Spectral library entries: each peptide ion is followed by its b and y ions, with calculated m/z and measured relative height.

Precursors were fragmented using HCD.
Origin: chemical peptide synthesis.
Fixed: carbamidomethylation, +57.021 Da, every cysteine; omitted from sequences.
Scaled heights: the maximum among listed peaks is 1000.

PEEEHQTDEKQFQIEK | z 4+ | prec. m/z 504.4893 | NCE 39
147.113 : 1000 = y1
227.103 : 720 = b2
259.153 : 130 = y4(2+)
276.155 : 351 = y2
311.627 : 194 = b5(2+)
332.687 : 18 = y5(2+)
356.145 : 475 = b3
375.656 : 286 = b6(2+)
389.239 : 596 = y3
408.511 : 26 = b10(3+)
426.180 : 73 = b7(2+)
451.197 : 43 = b11(3+)
460.764 : 89 = y7(2+)
483.694 : 397 = b8(2+)
485.188 : 469 = b4
517.298 : 286 = y4
525.285 : 42 = y8(2+)
548.215 : 217 = b9(2+)
582.798 : 25 = y9(2+)
612.262 : 113 = b10(2+)
622.247 : 542 = b5
633.322 : 33 = y10(2+)
664.366 : 675 = y5
676.292 : 142 = b11(2+)
749.826 : 33 = b12(2+)
750.305 : 157 = b6
765.881 : 23 = y12(2+)
792.425 : 253 = y6
813.855 : 27 = b13(2+)
920.520 : 63 = y7
966.380 : 173 = b8
1049.563 : 27 = y8
1095.422 : 184 = b9
1223.517 : 31 = b10

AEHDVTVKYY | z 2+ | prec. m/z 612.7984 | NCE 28
182.081 : 133 = y1
201.087 : 72 = b2
338.146 : 283 = b3
345.145 : 928 = y2
440.730 : 68 = b8(2+)
453.173 : 362 = b4
473.239 : 359 = y3
512.759 : 1000 = y8(2+)
522.261 : 936 = b9(2+)
552.241 : 414 = b5
572.308 : 49 = y4
577.280 : 91 = y9(2+)
653.289 : 380 = b6
673.356 : 126 = y5
752.357 : 609 = b7
772.424 : 101 = y6
880.452 : 298 = b8
887.451 : 188 = y7
1024.510 : 81 = y8
1043.516 : 32 = b9

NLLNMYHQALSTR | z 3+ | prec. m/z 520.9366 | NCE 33
175.119 : 140 = y1
228.134 : 800 = b2
276.167 : 48 = y2
338.193 : 6 = y6(2+)
341.218 : 172 = b3
363.199 : 230 = y3
406.722 : 480 = y7(2+)
455.261 : 9 = b4
476.283 : 197 = y4
488.254 : 291 = y8(2+)
547.320 : 437 = y5
553.774 : 266 = y9(2+)
610.796 : 726 = y10(2+)
667.338 : 1000 = y11(2+)
675.378 : 609 = y6
723.880 : 57 = y12(2+)
812.437 : 577 = y7
975.501 : 254 = y8
1106.541 : 84 = y9
1220.584 : 17 = y10

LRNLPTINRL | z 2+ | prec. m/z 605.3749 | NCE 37
132.102 : 9 = y1
270.192 : 54 = b2
288.203 : 8 = y2
297.690 : 12 = b5(2+)
348.214 : 15 = b6(2+)
357.219 : 13 = y6(2+)
384.235 : 57 = b3
402.246 : 22 = y3
497.319 : 78 = b4
515.330 : 16 = y4
539.828 : 46 = b9(2+)
548.833 : 1000 = y9(2+)
616.378 : 18 = y5
695.420 : 129 = b6
713.430 : 290 = y6
808.504 : 54 = b7
826.515 : 63 = y7
922.547 : 62 = b8
940.557 : 174 = y8

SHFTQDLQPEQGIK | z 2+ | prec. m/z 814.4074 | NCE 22
147.113 : 140 = y1
225.098 : 787 = b2
317.218 : 98 = y3
372.167 : 471 = b3
445.277 : 48 = y4
473.214 : 136 = b4
601.273 : 104 = b5
671.372 : 1000 = y6
684.813 : 99 = b12(2+)
716.300 : 213 = b6
770.891 : 47 = y13(2+)
799.431 : 220 = y7
829.384 : 201 = b7
912.515 : 228 = y8
957.442 : 821 = b8
1027.542 : 271 = y9
1155.600 : 155 = y10
1183.538 : 50 = b10
1256.648 : 519 = y11
1311.596 : 41 = b11
1403.717 : 667 = y12
1481.702 : 122 = b13

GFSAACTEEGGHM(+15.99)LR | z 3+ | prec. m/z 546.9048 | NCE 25
175.119 : 28 = y1
205.097 : 221 = b2
286.652 : 11 = y4(2+)
288.203 : 14 = y2
292.129 : 115 = b3
343.674 : 13 = y6(2+)
363.166 : 18 = b4
408.195 : 10 = y7(2+)
434.203 : 19 = b5
435.238 : 18 = y3
472.716 : 24 = y8(2+)
523.240 : 138 = y9(2+)
572.297 : 23 = y4
603.255 : 324 = y10(2+)
629.319 : 18 = y5
638.774 : 633 = y11(2+)
674.293 : 334 = y12(2+)
686.340 : 104 = y6
717.809 : 1000 = y13(2+)
815.383 : 47 = y7
944.425 : 30 = y8
1045.473 : 27 = y9

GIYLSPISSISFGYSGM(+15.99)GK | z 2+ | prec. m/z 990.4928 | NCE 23
147.113 : 14 = y1
204.134 : 56 = y2
334.176 : 485 = b3
351.170 : 13 = y3
408.191 : 70 = y4
447.260 : 292 = b4
495.223 : 169 = y5
534.292 : 781 = b5
631.345 : 43 = b6
658.286 : 23 = y6
715.308 : 221 = y7
723.850 : 342 = y14(2+)
744.429 : 120 = b7
767.366 : 252 = y15(2+)
823.908 : 137 = y16(2+)
831.461 : 129 = b8
862.376 : 152 = y8
905.440 : 325 = y17(2+)
918.493 : 59 = b9
949.408 : 445 = y9
1031.577 : 118 = b10
1062.492 : 121 = y10
1118.609 : 48 = b11
1149.525 : 199 = y11
1236.557 : 269 = y12
1265.678 : 23 = b12
1349.641 : 18 = y13
1446.693 : 1000 = y14
1485.762 : 41 = b14
1533.725 : 358 = y15

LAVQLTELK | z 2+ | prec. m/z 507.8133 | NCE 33
147.113 : 121 = y1
185.128 : 1000 = b2
245.647 : 5 = y4(2+)
260.197 : 241 = y2
284.197 : 99 = b3
366.219 : 52 = y6(2+)
389.239 : 108 = y3
412.255 : 65 = b4
415.753 : 138 = y7(2+)
490.287 : 332 = y4
525.340 : 12 = b5
603.371 : 620 = y5
731.430 : 579 = y6
755.430 : 16 = b7
830.498 : 653 = y7
901.535 : 390 = y8

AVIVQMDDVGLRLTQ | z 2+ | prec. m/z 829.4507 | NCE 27
147.076 : 438 = y1
171.113 : 411 = b2
248.124 : 203 = y2
284.197 : 1000 = b3
361.208 : 39 = y3
383.265 : 335 = b4
511.324 : 111 = b5
630.393 : 104 = y5
638.322 : 79 = y11(2+)
642.364 : 104 = b6
649.350 : 62 = b12(2+)
687.415 : 708 = y6
687.856 : 136 = y12(2+)
744.398 : 75 = y13(2+)
756.416 : 35 = b14(2+)
786.483 : 188 = y7
872.418 : 80 = b8
901.510 : 241 = y8
971.487 : 78 = b9
1016.537 : 624 = y9
1028.508 : 87 = b10
1147.578 : 995 = y10
1275.636 : 866 = y11
1297.693 : 130 = b12
1374.705 : 525 = y12
1410.777 : 129 = b13
1487.789 : 136 = y13
1511.825 : 118 = b14

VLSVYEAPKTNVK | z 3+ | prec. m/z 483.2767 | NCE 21
147.113 : 5 = y1
213.160 : 130 = b2
246.181 : 1 = y2
300.192 : 9 = b3
343.713 : 1 = y6(2+)
360.224 : 1 = y3
379.232 : 7 = y7(2+)
399.260 : 1 = b4
443.753 : 3 = y8(2+)
461.272 : 1 = y4
525.285 : 74 = y9(2+)
574.819 : 45 = y10(2+)
601.824 : 1 = b11(2+)
618.335 : 1000 = y11(2+)
674.877 : 151 = y12(2+)
686.420 : 19 = y6
757.457 : 10 = y7
886.499 : 7 = y8
1049.563 : 8 = y9

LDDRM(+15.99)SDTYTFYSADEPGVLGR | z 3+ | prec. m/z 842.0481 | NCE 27
175.119 : 33 = y1
299.687 : 22 = y6(2+)
345.224 : 42 = y3
557.229 : 27 = b9(2+)
598.367 : 218 = y6
607.753 : 39 = b10(2+)
727.410 : 89 = y7
842.437 : 1000 = y8
913.474 : 127 = y9
950.388 : 25 = b8
1000.506 : 217 = y10
1113.452 : 31 = b9
1163.569 : 107 = y11
1214.499 : 61 = b10
1310.638 : 27 = y12
1361.568 : 67 = b11

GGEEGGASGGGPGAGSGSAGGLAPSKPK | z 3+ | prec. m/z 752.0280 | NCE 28
115.050 : 102 = b2
147.113 : 71 = y1
244.093 : 372 = b3
244.166 : 225 = y2
373.135 : 191 = b4
427.758 : 68 = y9(2+)
430.157 : 111 = b5
487.178 : 80 = b6
556.345 : 450 = y5
558.215 : 182 = b7
607.330 : 131 = y14(2+)
627.382 : 216 = y6
645.247 : 124 = b8
719.886 : 315 = y17(2+)
748.397 : 225 = y18(2+)
776.908 : 353 = y19(2+)
797.488 : 81 = y8
805.418 : 780 = y20(2+)
848.934 : 1000 = y21(2+)
854.509 : 292 = y9
884.453 : 381 = y22(2+)
912.964 : 658 = y23(2+)
925.547 : 58 = y10
941.474 : 940 = y24(2+)
1005.996 : 137 = y25(2+)
1041.423 : 76 = b14
1213.654 : 136 = y14